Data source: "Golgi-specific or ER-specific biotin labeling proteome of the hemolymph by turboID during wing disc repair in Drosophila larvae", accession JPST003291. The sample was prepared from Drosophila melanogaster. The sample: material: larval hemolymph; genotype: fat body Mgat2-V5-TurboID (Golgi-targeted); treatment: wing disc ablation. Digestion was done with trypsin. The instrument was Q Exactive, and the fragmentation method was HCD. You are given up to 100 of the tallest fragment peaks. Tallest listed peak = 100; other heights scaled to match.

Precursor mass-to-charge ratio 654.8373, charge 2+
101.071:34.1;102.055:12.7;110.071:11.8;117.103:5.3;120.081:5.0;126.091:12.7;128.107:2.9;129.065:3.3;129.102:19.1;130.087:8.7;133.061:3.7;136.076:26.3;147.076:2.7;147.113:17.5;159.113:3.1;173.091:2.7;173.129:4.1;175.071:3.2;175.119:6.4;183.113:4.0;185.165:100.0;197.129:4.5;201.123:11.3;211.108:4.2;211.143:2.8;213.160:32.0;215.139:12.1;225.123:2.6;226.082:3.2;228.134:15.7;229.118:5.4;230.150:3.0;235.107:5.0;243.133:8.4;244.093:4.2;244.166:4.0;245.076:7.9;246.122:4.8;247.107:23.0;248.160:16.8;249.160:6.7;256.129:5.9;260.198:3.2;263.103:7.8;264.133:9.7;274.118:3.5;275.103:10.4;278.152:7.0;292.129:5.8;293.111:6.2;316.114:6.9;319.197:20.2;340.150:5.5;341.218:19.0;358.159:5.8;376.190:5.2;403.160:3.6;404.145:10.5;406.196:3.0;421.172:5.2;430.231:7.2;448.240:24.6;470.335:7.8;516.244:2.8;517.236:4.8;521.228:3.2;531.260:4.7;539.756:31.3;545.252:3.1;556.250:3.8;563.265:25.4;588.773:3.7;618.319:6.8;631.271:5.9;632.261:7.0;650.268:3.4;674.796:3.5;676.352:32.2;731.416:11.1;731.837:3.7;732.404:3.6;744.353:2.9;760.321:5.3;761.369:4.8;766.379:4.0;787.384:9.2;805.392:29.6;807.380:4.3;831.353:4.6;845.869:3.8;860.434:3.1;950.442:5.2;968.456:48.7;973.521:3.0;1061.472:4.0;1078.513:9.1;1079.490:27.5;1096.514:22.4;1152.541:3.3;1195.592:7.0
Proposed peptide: IVQYELDEATK - 99%
Formula: C58H93N13O21 | Backbone bonds with an ion: 10 of 10 | Precursor neutral mass: 1307.660 Da | Termini: one end was not made by the enzyme
Interpreted peaks: imm(Q) (101.07) | imm(E) (102.06) | y1-H2O (129.10) | y1-NH3 (130.09) | imm(Y) (136.08) | y1 (147.11) | internal-AT (173.09) | a2 (185.17) | internal-LD-CO (201.12) | b2 (213.16) | internal-EL-CO (215.14) | internal-EL-H2O (225.12) | internal-VQ (228.13) | internal-LD (229.12) | y2-H2O (230.15) | internal-EL (243.13) | internal-DE (245.08) | y2 (248.16) | internal-QY-CO (264.13) | internal-YE-H2O (275.10) | internal-QY (292.13) | internal-YE (293.11) | internal-DEA (316.11) | y3 (319.20) | internal-ELD-H2O (340.15) | b3 (341.22) | internal-ELD (358.16) | internal-QYE-H2O (403.16) | internal-YEL (406.20) | internal-QYE (421.17) | y4-H2O (430.23) | y4 (448.24) | internal-YELD (521.23) | y9-H2O²⁺ (539.76) | y5-H2O (545.25) | y5 (563.27) | y6 (676.35) | y7-H2O (787.38) | y7 (805.39) | y8-H2O (950.44) | y8 (968.46) | y9-H2O (1078.51) | y9-NH3 (1079.49) | y9 (1096.51) | y10 (1195.59)